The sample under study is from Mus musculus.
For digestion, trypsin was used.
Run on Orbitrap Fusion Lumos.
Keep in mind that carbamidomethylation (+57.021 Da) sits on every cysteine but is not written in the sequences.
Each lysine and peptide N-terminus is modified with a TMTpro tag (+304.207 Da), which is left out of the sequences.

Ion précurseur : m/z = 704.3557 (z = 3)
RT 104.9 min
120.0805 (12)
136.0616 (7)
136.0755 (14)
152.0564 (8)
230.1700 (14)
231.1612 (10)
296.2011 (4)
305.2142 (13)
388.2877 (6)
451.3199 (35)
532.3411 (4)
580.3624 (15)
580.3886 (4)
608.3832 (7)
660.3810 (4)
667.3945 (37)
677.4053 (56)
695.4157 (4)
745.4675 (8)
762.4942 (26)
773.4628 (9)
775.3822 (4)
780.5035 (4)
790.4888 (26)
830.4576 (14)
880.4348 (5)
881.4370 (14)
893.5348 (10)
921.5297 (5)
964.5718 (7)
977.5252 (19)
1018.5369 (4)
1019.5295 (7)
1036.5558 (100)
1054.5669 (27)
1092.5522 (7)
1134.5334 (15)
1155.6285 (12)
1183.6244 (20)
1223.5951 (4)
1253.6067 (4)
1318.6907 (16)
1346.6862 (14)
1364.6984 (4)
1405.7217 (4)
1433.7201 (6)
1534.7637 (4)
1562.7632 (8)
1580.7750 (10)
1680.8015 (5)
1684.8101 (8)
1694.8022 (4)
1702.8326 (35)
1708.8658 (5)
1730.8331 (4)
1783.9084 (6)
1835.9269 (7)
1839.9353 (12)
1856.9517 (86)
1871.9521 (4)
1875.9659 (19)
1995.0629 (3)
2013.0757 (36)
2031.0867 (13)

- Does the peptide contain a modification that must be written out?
  Yes. Modification(s): phosphorylation on S3.

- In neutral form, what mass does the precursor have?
  Taking the proton mass 1.00728 off the m/z and then multiplying by 3 gives 2110.045 Da.

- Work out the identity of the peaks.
    451.3199 y1
  580.3624 y2
  667.3945 y3
  830.4576 y4
  977.5252 y5
  1092.5522 y6
  1223.5951 y7
  231.1612 b1 2+
  608.3832 b2
  775.3822 b3
  1134.5334 b6
  677.4053 b3-H3PO4
  790.4888 b4-H3PO4
  921.5297 b5-H3PO4
  1036.5558 b6-H3PO4
  1183.6244 b7-H3PO4
  1346.6862 b8-H3PO4
  1433.7201 b9-H3PO4
  1562.7632 b10-H3PO4
  580.3886 a2
  120.0805 imm F
  136.0755 imm Y
  305.2142 tag ion

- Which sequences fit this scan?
  RFS[+79.9663]IMDFYSEK, 0.99

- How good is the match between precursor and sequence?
  The m/z should be 704.3558 in theory, so the error is -0.1 ppm.

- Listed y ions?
  y1, y2, y3, y4, y5, y6 and y7.

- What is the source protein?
  Dynamin-binding protein (Dnmbp, Q6TXD4), residues 575 to 585.

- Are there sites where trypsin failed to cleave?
  Missed after R1; count 1.